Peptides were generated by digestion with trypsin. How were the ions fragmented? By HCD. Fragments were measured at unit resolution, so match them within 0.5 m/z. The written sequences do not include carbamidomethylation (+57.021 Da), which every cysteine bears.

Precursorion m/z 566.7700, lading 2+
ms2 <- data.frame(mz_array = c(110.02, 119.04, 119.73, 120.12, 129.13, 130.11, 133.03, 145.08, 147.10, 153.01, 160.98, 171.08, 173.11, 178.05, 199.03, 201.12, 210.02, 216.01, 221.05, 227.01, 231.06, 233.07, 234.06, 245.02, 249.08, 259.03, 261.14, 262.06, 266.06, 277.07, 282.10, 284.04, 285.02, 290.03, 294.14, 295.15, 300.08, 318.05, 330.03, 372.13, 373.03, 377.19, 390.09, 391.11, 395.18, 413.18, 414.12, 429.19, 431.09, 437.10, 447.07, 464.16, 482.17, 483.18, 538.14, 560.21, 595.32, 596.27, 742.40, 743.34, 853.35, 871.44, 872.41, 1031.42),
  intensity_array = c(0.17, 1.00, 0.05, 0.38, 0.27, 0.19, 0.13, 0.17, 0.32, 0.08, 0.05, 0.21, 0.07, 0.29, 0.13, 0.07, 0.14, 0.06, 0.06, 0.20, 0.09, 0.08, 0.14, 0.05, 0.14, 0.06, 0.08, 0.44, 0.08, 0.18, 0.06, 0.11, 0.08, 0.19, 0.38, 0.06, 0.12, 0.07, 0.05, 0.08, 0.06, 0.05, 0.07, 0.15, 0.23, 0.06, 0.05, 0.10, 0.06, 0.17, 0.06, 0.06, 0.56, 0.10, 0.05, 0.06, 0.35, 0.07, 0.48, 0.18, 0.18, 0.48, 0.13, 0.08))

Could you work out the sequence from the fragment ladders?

Given a precursor m/z of 566.7700 and a charge of 2+, the neutral mass equals 1131.525 Da.

y-ion ladder, read starting at the C-terminus, from H2O plus a proton (19.018):
y1 147.10: +128.08 = K/Q
y2 294.14: +147.04 = F
y3 395.18: +101.04 = T
y4 482.17: +86.99 = S
y5 595.32: +113.15 = L/I
y6 742.40: +147.08 = F
y7 871.44: +129.04 = E
y8 1031.42: +159.98 = C(+57.02)
Between the last y ion and the whole peptide (MH+): 101.11 = T

b series, read from the N-terminus, starting from a proton (1.007):
b2 262.06: +261.05 = a gap consistent with C(+57.02) + T, or F + N, or M(+15.99) + N
b3 391.11: +129.05 = E
b4 538.14: +147.03 = F

So the match is TCEFLSTFK, and its mass works out to 1131.527 Da. Telling L from I or K from Q takes more than these masses.

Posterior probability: 0.99
Fragment matches: 129.13 (y1-H2O) | 147.10 (y1) | 234.06 (a2) | 245.02 (b2-NH3) | 262.06 (b2) | 277.07 (y2-NH3) | 294.14 (y2) | 377.19 (y3-H2O) | 391.11 (b3) | 395.18 (y3) | 464.16 (y4-H2O) | 482.17 (y4) | 483.18 (y4 isotope) | 538.14 (b4) | 595.32 (y5) | 596.27 (y5 isotope) | 742.40 (y6) | 743.34 (y6 isotope) | 853.35 (y7-H2O) | 871.44 (y7) | 872.41 (y7 isotope) | 1031.42 (y8)